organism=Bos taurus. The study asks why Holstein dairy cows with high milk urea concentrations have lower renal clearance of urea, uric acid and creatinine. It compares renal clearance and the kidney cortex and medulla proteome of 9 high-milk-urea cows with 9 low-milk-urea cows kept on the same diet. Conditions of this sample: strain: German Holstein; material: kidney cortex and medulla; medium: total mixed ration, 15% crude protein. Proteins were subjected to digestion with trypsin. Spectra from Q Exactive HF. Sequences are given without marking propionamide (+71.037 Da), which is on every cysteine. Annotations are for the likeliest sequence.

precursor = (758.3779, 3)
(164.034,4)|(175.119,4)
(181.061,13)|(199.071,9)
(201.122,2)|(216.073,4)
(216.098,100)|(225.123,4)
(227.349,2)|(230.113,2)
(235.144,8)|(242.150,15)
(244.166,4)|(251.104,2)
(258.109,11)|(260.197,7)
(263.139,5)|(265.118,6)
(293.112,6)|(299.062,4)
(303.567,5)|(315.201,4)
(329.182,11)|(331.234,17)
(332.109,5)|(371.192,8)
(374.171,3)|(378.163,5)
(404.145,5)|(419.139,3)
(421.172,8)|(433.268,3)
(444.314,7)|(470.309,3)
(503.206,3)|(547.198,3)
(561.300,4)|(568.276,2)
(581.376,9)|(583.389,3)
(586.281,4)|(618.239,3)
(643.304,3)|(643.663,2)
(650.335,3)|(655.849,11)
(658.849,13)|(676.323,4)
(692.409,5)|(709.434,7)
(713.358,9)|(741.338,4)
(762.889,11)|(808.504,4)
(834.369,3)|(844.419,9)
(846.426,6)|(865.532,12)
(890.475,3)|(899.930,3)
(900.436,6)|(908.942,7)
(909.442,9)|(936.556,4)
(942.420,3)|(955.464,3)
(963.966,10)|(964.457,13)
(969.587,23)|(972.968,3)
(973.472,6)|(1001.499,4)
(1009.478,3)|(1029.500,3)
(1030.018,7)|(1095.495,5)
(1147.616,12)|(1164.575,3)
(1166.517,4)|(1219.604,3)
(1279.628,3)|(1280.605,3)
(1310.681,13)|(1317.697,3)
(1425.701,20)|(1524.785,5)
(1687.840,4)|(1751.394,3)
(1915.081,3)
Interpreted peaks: 260.197 [y2 +LK], 331.234 [y3 +A], 444.314 [y4 +I], 581.376 [y5 +H], 709.434 [y6 +Q], 808.504 [y7 +V], 865.532 [y8 +G], 433.268 [y8(2+)], 936.556 [y9 +A], 1147.616 [y12 +N(-17.03)GG], 1310.681 [y13 +Y], 655.849 [y13(2+)], 1425.701 [y14 +D], 713.358 [y14(2+)], 1524.785 [y15 +V], 762.889 [y15(2+)], 1687.840 [y16 +Y], 844.419 [y16(2+)], 908.942 [y17(2+) +E], 972.968 [y18(2+) +Q], 1029.500 [y19(2+) +I], 216.098 [b2 +SQ], 329.182 [b3 +I], 586.281 [b5 +QE], 692.409 [y6-NH3], 899.930 [y17-H2O(2+)], 900.436 [y17-NH3(2+)], 963.966 [y18-H2O(2+)], 964.457 [y18-NH3(2+)], 199.071 [b2-NH3], 568.276 [b5-H2O], 230.113 [internal QE-CO], 235.144 [internal YV-CO], 242.150 [internal QI], 258.109 [internal QE], 263.139 [internal YV], 265.118 [internal EY-CO], 293.112 [internal EY], 371.192 [internal IQE], 378.163 [internal YVD], 421.172 [internal QEY], 909.442 [y17(2+)+i], 973.472 [y18(2+)+i]
Proposed sequence: SQIQEYVDYN(-17.03)GGAGVQHIALK - 0.70